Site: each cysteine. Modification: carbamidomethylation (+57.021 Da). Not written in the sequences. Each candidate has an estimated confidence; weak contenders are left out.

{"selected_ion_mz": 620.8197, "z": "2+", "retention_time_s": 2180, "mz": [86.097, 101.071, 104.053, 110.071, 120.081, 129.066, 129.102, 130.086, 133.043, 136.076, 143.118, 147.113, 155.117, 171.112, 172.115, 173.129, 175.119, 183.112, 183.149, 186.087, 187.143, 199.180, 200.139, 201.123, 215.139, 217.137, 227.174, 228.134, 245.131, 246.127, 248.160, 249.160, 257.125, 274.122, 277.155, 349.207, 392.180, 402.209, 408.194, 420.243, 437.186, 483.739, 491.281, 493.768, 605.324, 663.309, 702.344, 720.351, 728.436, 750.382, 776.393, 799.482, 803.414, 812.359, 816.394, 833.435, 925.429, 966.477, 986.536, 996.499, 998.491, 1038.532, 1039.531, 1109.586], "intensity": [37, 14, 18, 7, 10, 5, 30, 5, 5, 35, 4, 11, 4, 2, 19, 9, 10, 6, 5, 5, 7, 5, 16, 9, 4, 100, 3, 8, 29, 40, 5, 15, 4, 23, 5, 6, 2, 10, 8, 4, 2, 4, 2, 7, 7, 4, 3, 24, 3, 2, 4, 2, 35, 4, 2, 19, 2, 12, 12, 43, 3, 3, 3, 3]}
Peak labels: [(86.10, "L/I immonium"), (104.05, "M immonium"), (129.10, "y1-H2O"), (130.09, "y1-NH3"), (136.08, "Y immonium"), (147.11, "y1"), (186.09, "int NA"), (217.14, "a2"), (245.13, "b2"), (248.16, "y2"), (249.16, "int IY-CO"), (257.13, "int NAA"), (277.16, "int IY"), (349.21, "y3"), (392.18, "int YLD"), (408.19, "b3"), (420.24, "y4"), (491.28, "y5"), (605.32, "y6"), (702.34, "y7-H2O"), (720.35, "y7"), (833.44, "y8"), (996.50, "y9"), (1109.59, "y10")]
Assignment: MIYLDNAATTK
Certainty: 90%
Modified residues: none; Calculated mass: 1239.6169 Da; Bonds covered: 10 of 10; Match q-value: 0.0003

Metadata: Protease for the digest: trypsin.